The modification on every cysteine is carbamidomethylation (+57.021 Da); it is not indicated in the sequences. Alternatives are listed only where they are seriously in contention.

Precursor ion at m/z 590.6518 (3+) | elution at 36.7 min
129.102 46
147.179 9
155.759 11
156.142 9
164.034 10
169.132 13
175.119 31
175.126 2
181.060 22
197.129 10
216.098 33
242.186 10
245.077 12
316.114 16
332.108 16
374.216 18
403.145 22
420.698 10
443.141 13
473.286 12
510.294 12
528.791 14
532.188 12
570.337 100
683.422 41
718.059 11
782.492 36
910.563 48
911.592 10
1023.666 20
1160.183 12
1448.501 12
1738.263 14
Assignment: SQESDEAIKVIPVAQR
ID confidence: 0.99
Modifications: none; Molecular formula: C75H128N22O27; Monoisotopic mass: 1768.9319 Da; Precursor error: +0.9 ppm; Explained intensity: 59%; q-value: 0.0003; Protein match: Osteopontin (Spp1, P08721); Residues: 180-195; Measured neutral mass: 1768.934 Da
Interpreted peaks:
y5: 570.337
y6: 683.422
y7: 782.492
b2: 216.098
y1: 175.119
int(SDEA): 403.145
y9: 1023.666
y3: 374.216
int(DEA): 316.114
int(ESD): 332.108
int(PV-CO): 169.132
int(DE): 245.077
y4: 473.286
int(PV): 197.129
int(IK): 242.186

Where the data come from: The biological source of the sample is Rattus rattus. Exploratory bottom-up proteomics of rat limb bones to see how post-mortem conditions affect bone protein decay over short forensic timescales. Whole carcasses and excised fleshed limbs were exposed on a plastic surface, and defleshed bones were buried in soil. Samples were retrieved at intervals over 28 weeks, with 0-week controls. The protease used was trypsin. MS/MS acquired on Q Exactive HF.